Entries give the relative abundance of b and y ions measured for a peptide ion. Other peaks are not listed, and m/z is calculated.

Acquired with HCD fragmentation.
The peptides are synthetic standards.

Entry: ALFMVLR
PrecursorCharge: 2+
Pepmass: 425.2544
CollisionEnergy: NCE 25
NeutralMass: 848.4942
masses: [175.119, 185.128, 259.660, 288.203, 332.197, 333.194, 387.271, 389.736, 463.237, 518.312, 562.306, 665.380, 778.464]
heights: [4, 24, 1, 4, 5, 14, 22, 2, 1, 37, 1, 100, 2]
ann: ["y1", "b2", "y4^2+", "y2", "b3", "y5^2+", "y3", "y6^2+", "b4", "y4", "b5", "y5", "y6"]

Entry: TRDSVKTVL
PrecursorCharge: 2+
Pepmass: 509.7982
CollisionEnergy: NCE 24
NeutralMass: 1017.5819
masses: [132.102, 231.170, 332.218, 394.717, 444.251, 559.283, 687.378, 788.426, 887.495]
heights: [5, 11, 3, 14, 100, 8, 28, 10, 3]
ann: ["y1", "y2", "y3", "b7^2+", "b8^2+", "b5", "b6", "b7", "b8"]

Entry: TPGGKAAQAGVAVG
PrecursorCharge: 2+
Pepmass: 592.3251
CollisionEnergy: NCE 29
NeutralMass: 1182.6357
masses: [175.108, 199.108, 246.145, 356.193, 391.711, 420.222, 441.246, 469.756, 505.275, 512.283, 541.801, 554.809, 583.320, 711.378, 782.416, 839.437, 938.505, 985.543, 1009.543]
heights: [22, 5, 10, 1, 5, 37, 6, 84, 100, 3, 3, 11, 7, 7, 8, 27, 25, 3, 39]
ann: ["y2", "b2", "y3", "b8^2+", "b9^2+", "b10^2+", "b5", "b11^2+", "b12^2+", "b6", "y13^2+", "b13^2+", "b7", "b8", "b9", "b10", "b11", "y12", "b12"]

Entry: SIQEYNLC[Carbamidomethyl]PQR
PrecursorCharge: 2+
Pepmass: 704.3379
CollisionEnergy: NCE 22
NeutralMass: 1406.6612
masses: [175.119, 201.123, 303.178, 329.182, 400.230, 458.225, 475.729, 540.251, 560.261, 604.280, 621.288, 660.822, 673.345, 735.331, 787.388, 848.415, 950.451, 1008.445, 1079.494, 1207.552, 1233.557]
heights: [10, 21, 3, 29, 100, 27, 1, 1, 76, 96, 12, 3, 26, 8, 49, 22, 50, 20, 48, 25, 3]
ann: ["y1", "b2", "y2", "b3", "y3", "b4", "y7^2+", "y8^2+", "y4", "y9^2+", "b5", "y10^2+", "y5", "b6", "y6", "b7", "y7", "b8", "y8", "y9", "b10"]